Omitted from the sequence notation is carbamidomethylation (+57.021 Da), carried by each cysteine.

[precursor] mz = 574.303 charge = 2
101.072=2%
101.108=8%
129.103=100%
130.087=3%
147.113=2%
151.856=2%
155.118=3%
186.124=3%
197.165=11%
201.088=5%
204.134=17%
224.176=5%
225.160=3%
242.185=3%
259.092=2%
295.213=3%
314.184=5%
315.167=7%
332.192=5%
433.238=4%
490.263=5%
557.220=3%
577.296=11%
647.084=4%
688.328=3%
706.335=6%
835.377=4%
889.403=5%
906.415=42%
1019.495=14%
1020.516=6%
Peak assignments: 129.103 [y1-H2O], 906.415 [y9], 204.134 [y2], 1019.495 [y10], 577.296 [y6], 101.108 [a1], 315.167 [y3-NH3], 706.335 [y7], 490.263 [y5], 314.184 [y3-H2O], 201.088 [int(AE)], 889.403 [y9-NH3], 224.176 [b2-H2O], 332.192 [y3], 835.377 [y8], 433.238 [y4], 225.160 [b2-NH3], 242.185 [b2], 295.213 [b3-H2O], 688.328 [y7-H2O], 130.087 [y1-NH3], 186.124 [y2-H2O], 259.092 [int(EE)], 147.113 [y1], 101.072 [immonium Q]
Top candidate: KLAEESGTQGK [85%] / KLAEESSAQGK [15%]
Elemental formula: C47H82N14O19 | Theoretical neutral mass: 1146.5881 Da | Residues whose order the peaks leave open: none

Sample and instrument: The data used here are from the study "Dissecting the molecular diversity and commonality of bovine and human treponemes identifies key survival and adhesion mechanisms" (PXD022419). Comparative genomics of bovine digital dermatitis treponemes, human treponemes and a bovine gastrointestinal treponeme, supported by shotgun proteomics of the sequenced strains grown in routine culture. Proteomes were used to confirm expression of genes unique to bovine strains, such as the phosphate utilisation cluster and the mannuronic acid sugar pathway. The sample: material: cell pellet. Protein digestion was performed with trypsin. Acquired on Q Exactive.